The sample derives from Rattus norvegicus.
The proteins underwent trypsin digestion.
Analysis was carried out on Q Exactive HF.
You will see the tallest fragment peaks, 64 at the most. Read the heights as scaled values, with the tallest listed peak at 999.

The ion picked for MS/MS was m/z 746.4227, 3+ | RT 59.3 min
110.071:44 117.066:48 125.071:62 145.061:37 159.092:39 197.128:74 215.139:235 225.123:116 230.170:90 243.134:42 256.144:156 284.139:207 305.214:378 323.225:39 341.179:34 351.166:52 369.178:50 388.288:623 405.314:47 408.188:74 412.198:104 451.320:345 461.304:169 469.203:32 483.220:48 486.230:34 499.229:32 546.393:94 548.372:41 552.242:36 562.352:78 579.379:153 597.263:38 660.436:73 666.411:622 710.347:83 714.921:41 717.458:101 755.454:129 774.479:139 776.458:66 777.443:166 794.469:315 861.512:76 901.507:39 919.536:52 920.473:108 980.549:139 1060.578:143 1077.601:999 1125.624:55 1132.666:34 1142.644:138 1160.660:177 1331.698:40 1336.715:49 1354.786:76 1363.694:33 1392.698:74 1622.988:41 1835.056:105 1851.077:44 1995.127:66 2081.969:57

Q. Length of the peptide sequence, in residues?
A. 15 residues long.

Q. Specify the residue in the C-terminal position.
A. K, that is, lysine.

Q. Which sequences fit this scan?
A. ELGSGGNLK[TMTpro]PWQSQK[TMTpro]
Match probability: 0.99

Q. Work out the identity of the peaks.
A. int. GS-28 (117.066), int. GS (145.061), W immonium (159.092), a2 (215.139), b2-18 (225.123), b2 (243.134), int. PW-28 (256.144), int. PW (284.139), tag ion (305.214), b4-18 (369.178), int. PWQ (412.198), y1 (451.320), b6-18 (483.220), int. PWQS (499.229), int. LK[TMTpro] (546.393), y2-17 (562.352), y2 (579.379), b7-18 (597.263), int. NLK[TMTpro] (660.436), y3 (666.411), b8-18 (710.347), int. GNLK[TMTpro] (717.458), y7^2+ (755.454), y4-18 (776.458), y4-17 (777.443), y4 (794.469), y5 (980.549), y6-17 (1060.578), y6 (1077.601), a9 (1132.666), b9-18 (1142.644), b9 (1160.660), y8 (1622.988), y11 (1851.077), y13 (1995.127)